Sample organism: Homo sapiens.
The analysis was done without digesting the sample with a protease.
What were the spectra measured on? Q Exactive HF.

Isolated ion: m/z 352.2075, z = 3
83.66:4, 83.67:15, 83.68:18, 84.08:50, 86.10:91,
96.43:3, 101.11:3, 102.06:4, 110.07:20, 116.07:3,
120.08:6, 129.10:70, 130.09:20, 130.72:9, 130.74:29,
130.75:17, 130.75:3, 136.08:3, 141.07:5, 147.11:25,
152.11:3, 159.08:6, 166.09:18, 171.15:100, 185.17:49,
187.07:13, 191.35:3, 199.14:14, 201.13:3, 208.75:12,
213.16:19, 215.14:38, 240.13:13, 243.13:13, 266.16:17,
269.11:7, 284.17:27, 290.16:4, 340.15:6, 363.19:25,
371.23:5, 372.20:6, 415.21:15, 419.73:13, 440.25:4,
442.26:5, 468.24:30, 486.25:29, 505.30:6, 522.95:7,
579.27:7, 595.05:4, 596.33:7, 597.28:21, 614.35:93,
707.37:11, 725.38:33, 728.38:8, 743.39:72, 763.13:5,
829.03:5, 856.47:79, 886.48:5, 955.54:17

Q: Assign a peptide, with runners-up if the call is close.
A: VVLEKAMHK [99%]

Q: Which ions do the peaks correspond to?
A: 147.11 [y1], 284.17 [y2], 415.21 [y3], 486.25 [y4], 614.35 [y5], 743.39 [y6], 372.20 [y6 2+], 856.47 [y7], 955.54 [y8], 199.14 [b2], 129.10 [y1-H2O], 130.09 [y1-NH3], 266.16 [y2-H2O], 468.24 [y4-H2O], 725.38 [y6-H2O], 363.19 [y6-H2O 2+], 419.73 [y7-H2O 2+], 171.15 [a2], 185.17 [internal-VL-CO], 213.16 [internal-VL], 215.14 [internal-LE-CO], 243.13 [internal-LE], 269.11 [internal-MH], 340.15 [internal-AMH], 371.23 [internal-LEK], 442.26 [internal-LEKA], 84.08 [immonium K-NH3], 86.10 [immonium L/I], 101.11 [immonium K], 102.06 [immonium E], 110.07 [immonium H]

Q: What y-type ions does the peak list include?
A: y1, y2, y3, y4, y5, y6, y7 and y8.

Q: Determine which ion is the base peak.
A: mz=171.15; ion=a2; description=the first 2 residues (VV), charge 1+, minus CO

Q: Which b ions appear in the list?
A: b2.

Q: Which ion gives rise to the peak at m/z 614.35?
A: Peak at m/z 614.35, assigned y5: the last 5 residues (KAMHK), charge 1+.